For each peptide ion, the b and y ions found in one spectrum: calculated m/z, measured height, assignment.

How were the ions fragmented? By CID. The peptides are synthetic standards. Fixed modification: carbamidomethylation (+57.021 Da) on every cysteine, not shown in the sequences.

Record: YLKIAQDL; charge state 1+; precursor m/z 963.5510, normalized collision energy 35
* 375.187: 2 (y3)
* 405.250: 13 (b3)
* 446.225: 1 (y4)
* 518.334: 77 (b4)
* 559.309: 11 (y5)
* 589.371: 45 (b5)
* 687.404: 49 (y6)
* 717.429: 57 (b6)
* 800.488: 3 (y7)
* 832.456: 100 (b7)

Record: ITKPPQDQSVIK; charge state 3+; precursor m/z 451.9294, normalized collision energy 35
* 215.139: 8 (b2)
* 333.203: 2 (b6++)
* 390.716: 1 (b7++)
* 440.287: 1 (b4)
* 446.297: 4 (y4)
* 506.277: 18 (y9++)
* 570.325: 100 (y10++)
* 574.356: 3 (y5)
* 620.848: 77 (y11++)
* 689.383: 3 (y6)
* 1011.547: 5 (y9)

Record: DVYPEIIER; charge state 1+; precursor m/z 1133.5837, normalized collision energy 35
* 530.330: 13 (y4)
* 604.261: 1 (b5)
* 717.345: 3 (b6)
* 756.425: 6 (y6)
* 830.429: 1 (b7)
* 919.488: 5 (y7)
* 1018.557: 100 (y8)

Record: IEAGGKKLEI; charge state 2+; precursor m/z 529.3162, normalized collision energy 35
* 243.134: 32 (b2)
* 261.145: 1 (y2)
* 314.171: 5 (b3)
* 315.713: 2 (y5++)
* 342.706: 2 (b7++)
* 372.734: 2 (y7++)
* 399.248: 5 (b8++)
* 408.253: 100 (y8++)
* 463.769: 39 (b9++)
* 472.774: 78 (y9++)
* 502.324: 4 (y4)
* 556.309: 3 (b6)
* 630.419: 2 (y5)
* 684.404: 22 (b7)
* 687.440: 4 (y6)
* 744.461: 15 (y7)
* 797.488: 15 (b8)
* 815.499: 43 (y8)
* 926.531: 4 (b9)
* 944.541: 5 (y9)